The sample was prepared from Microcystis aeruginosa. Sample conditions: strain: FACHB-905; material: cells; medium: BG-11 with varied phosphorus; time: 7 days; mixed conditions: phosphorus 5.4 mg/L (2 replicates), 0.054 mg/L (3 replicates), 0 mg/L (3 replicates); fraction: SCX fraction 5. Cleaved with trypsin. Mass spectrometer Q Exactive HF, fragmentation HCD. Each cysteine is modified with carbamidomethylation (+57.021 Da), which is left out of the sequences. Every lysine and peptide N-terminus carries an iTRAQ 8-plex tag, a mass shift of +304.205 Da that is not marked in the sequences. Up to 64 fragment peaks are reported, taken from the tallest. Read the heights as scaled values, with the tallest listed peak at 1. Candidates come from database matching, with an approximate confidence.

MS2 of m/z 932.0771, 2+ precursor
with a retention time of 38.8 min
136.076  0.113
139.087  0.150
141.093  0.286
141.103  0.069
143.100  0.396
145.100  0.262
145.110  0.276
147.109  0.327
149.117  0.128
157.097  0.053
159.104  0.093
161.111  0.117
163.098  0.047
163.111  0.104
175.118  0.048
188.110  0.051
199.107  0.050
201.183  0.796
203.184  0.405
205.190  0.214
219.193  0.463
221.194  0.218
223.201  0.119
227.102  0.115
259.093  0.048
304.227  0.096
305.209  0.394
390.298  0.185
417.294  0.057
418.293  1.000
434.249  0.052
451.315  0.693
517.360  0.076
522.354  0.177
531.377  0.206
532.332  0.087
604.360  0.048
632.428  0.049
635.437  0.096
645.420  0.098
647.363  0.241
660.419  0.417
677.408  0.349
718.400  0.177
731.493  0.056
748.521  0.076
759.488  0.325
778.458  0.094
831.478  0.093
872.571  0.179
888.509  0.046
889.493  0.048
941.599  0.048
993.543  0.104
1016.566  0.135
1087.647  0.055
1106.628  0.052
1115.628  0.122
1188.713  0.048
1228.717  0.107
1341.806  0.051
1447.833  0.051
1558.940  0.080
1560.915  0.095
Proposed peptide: IVGANQEVLLAK
Estimated confidence: 0.99
Alternatives: -
Modifications: only the fixed ones | Share of listed intensity explained: 25% | Bond coverage: 8 of 11 | From protein: Dolichol-phosphate mannosyltransferase (MAE_20090, B0JXK4) | Residues: 450-461 | Residues whose order the peaks leave open: G3-A4, N5-E7
Assigned peaks:
- b1, 418.293
- y1, 451.315
- a1, 390.298
- y2, 522.354
- b7, 1016.566
- b8, 1115.628
- b9, 1228.717
- b4, 645.420
- y3, 635.437
- b2, 517.360
- y4, 748.521
- y4-NH3, 731.493
- b10, 1341.806